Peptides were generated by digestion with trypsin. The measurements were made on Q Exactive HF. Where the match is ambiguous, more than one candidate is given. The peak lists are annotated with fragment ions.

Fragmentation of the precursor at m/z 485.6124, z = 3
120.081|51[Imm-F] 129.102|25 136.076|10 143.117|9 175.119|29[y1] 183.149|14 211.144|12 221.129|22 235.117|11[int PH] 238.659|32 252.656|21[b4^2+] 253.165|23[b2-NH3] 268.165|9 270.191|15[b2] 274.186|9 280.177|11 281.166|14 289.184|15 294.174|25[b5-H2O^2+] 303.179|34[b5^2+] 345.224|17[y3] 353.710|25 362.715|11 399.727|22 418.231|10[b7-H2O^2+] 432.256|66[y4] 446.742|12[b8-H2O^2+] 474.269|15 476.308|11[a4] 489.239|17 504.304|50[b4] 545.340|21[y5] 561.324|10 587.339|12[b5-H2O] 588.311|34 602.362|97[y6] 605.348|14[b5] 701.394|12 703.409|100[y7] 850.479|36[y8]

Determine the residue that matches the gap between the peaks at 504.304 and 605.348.
The observed gap, 101.044, agrees with the residue mass of threonine (T), 101.048.

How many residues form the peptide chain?
13 residues long.

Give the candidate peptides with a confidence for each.
1) IRPHTFTGLSGLR, probability 99%

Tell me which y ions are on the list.
y1, y3, y4, y5, y6, y7 and y8.

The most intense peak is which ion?
The signal at m/z 703.409 corresponds to y7, namely the last 7 residues (TGLSGLR), charge 1+.

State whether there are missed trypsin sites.
Missed cleavages: none.

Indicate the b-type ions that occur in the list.
b2, b4 and b5.